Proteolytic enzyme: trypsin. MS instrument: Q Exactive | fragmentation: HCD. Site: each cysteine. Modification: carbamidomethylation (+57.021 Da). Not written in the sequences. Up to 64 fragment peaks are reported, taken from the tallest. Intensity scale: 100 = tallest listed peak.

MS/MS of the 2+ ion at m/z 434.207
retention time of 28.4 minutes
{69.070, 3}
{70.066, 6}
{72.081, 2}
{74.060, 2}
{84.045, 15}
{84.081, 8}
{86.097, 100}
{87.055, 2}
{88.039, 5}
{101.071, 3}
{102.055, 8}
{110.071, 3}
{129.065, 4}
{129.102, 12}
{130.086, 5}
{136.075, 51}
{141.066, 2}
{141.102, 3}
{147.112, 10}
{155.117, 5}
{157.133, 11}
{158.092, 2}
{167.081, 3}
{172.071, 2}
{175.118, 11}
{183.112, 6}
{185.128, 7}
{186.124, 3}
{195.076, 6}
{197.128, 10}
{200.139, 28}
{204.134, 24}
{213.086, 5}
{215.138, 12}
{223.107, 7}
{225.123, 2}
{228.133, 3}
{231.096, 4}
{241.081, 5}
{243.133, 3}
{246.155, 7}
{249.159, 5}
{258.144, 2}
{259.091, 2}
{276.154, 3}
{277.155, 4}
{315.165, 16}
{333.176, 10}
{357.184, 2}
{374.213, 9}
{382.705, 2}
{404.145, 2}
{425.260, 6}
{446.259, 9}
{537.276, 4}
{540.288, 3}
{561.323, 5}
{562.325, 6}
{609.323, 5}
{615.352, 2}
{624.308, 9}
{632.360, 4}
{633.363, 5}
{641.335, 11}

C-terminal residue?
Lysine, i.e. K.

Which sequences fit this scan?
EEYLEGK
Est. probability: 99%

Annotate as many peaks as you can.
86.097 → Imm-L/I
136.075 → Imm-Y
204.134 → y2
315.165 → y3-H2O
84.045 → Imm-E-H2O
215.138 → internal-LE-CO
129.102 → y1-H2O
147.112 → y1
333.176 → y3
446.259 → y4
102.055 → a1
84.081 → Imm-K-NH3
130.086 → y1-NH3
241.081 → b2-H2O
249.159 → internal-YL-CO
609.323 → y5
231.096 → a2
277.155 → internal-YL
243.133 → internal-LE
186.124 → y2-H2O
225.123 → internal-LE-H2O
404.145 → b3-H2O
259.091 → b2

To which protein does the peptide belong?
Histidine--tRNA ligase, mitochondrial (HTS1, P07263), residues 491 to 497.

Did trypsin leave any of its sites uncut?
No missed sites.